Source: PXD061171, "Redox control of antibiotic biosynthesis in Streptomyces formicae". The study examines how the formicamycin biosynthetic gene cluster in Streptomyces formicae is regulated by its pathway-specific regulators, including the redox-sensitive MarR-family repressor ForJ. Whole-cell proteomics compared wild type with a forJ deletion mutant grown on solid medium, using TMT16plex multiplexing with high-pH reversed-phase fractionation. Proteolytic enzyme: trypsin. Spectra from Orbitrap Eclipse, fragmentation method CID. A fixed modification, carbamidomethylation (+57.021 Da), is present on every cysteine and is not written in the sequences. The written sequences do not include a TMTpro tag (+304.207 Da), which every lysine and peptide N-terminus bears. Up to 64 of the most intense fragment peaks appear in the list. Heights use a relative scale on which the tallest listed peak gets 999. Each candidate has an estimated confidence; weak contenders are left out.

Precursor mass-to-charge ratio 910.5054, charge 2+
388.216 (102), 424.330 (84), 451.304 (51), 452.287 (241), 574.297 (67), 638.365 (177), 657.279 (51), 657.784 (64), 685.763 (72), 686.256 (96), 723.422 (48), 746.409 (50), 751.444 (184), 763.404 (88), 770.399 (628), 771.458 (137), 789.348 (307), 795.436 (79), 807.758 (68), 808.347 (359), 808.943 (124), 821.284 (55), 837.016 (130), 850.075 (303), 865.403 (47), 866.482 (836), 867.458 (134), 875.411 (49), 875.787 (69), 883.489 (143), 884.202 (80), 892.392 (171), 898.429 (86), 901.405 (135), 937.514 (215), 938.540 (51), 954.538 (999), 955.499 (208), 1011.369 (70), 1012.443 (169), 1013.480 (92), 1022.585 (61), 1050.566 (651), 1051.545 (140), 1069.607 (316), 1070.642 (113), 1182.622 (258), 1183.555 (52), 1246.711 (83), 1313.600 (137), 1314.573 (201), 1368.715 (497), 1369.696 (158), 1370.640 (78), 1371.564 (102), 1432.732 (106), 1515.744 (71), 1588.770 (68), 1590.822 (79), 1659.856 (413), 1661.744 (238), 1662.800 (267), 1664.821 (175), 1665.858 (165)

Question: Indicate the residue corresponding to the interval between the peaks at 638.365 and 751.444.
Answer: The residue mass of leucine or isoleucine (L/I) is 113.084, which matches the gap of 113.079.

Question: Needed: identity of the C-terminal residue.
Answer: Arginine, i.e. R.

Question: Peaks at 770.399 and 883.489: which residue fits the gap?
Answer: The peaks are 113.090 apart, matching leucine or isoleucine (L/I) with residue mass 113.084.

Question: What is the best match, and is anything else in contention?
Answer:
1. FWLDALPVGEGVGR - 0.99

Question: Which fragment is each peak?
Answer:
y4	388.216
y6	574.297
y8	770.399
y9	883.489
y10	954.538
y12	1182.622
y13	1368.715
b1	452.287
b2	638.365
b3	751.444
b4	866.482
b5	937.514
b6	1050.566
b8	1246.711
b10	1432.732
y11-H2O	1051.545
a6	1022.585
y13 13C	1369.696

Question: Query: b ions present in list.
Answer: b1, b2, b3, b4, b5, b6, b8 and b10.